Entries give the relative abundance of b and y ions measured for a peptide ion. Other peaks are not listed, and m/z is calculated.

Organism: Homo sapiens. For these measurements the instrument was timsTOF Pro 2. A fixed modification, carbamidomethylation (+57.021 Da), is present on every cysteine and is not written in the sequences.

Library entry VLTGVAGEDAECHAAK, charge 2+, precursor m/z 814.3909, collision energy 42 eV
289.187	63	y3
314.207	71	b3
371.229	55	b4
426.246	43	y4
470.297	46	b5
541.334	32	b6
586.277	45	y5
598.356	38	b7
715.319	34	y6
786.356	100	y7
842.425	52	b9
901.383	25	y8
1030.426	75	y9
1087.447	53	y10
1158.484	63	y11
1257.553	35	y12
1314.574	57	y13
1339.595	24	b13
1415.622	29	y14

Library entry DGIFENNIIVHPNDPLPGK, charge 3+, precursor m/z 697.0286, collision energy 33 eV
301.187	62	y3
511.324	39	y5
562.251	16	b5
626.351	53	y6
740.394	15	y7
764.418	63	y14^2
790.337	85	b7
828.939	94	y15^2
837.446	53	y8
902.473	35	y16^2
903.421	100	b8
974.505	43	y9
1073.574	54	y10

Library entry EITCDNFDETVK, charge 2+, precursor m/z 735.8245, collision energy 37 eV
344.182	69	b3
476.271	60	y4
591.298	76	y5
738.367	45	y6
852.410	37	y7
880.351	100	b7
967.437	48	y8
1127.467	43	y9
1225.468	40	b10
1228.515	76	y10

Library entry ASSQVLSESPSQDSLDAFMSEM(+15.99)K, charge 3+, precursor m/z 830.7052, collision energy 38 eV
294.148	66	y2
473.235	52	b5
510.223	75	y4
586.320	40	b6
641.263	43	y5
788.332	35	y6
801.345	46	y14^2
802.394	100	b8
844.861	48	y15^2
859.369	32	y7
889.426	74	b9
974.396	41	y8
1087.480	60	y9

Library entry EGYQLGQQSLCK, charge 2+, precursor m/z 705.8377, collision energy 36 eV
307.143	93	y2
350.135	67	b3
420.228	69	y3
478.193	100	b4
507.260	81	y4
635.318	67	y5
648.299	41	b6
763.377	24	y6
776.357	65	b7
820.398	68	y7
933.482	78	y8
1061.541	33	y9

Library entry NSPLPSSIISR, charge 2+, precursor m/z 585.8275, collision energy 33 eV
299.135	14	b3
412.219	12	b4
488.319	12	y4
575.351	16	y5
662.383	27	y6
759.436	100	y7
872.520	9	y8
969.573	16	y9